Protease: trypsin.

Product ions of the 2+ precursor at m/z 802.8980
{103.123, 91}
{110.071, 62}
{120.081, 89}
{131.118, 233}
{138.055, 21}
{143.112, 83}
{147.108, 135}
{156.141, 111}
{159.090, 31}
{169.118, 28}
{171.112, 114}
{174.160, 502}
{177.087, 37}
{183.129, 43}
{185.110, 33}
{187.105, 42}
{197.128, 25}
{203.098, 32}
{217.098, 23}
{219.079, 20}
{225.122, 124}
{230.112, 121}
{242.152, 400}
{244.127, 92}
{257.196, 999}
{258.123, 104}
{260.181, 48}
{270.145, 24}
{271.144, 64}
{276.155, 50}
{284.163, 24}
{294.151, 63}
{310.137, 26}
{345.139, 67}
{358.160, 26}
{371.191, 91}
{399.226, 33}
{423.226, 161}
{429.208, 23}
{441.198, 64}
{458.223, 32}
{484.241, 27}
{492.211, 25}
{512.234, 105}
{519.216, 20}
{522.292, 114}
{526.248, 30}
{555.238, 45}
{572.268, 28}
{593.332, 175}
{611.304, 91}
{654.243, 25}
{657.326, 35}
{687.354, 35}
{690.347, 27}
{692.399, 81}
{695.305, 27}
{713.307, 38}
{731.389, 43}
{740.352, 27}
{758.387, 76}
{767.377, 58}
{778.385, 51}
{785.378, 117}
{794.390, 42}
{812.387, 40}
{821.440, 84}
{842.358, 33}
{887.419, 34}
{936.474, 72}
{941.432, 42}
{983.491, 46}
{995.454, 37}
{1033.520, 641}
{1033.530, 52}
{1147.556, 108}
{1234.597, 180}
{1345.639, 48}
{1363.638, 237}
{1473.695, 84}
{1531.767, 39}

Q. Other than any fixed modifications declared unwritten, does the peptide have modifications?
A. No reportable modification.

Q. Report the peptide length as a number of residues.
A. Residues: 14.

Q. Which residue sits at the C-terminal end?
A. The residue is lysine (K).

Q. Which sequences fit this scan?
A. LQESNPDEVAVFEK
Conf.: 90%

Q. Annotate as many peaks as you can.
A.
- 1033.520: y9
- 242.152: b2
- 1363.638: y12
- 1234.597: y11
- 593.332: y5
- 423.226: y3
- 225.122: b2-NH3
- 522.292: y4
- 1147.556: y10
- 512.234: PDEVA internal
- 371.191: b3
- 611.304: PDEVAV internal
- 120.081: immonium F
- 1473.695: y13-H2O
- 821.440: y7
- 692.399: y6
- 936.474: y8
- 345.139: QES internal
- 441.198: b4-NH3
- 276.155: y2
- 1345.639: y12-H2O
- 555.238: b5-NH3
- 794.390: parent-NH3++
- 399.226: EVAV internal
- 458.223: b4
- 572.268: b5

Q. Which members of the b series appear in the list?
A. b2, b3, b4 and b5.

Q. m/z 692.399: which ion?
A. m/z 692.399 represents y6, namely the last 6 residues (VAVFEK), charge 1+.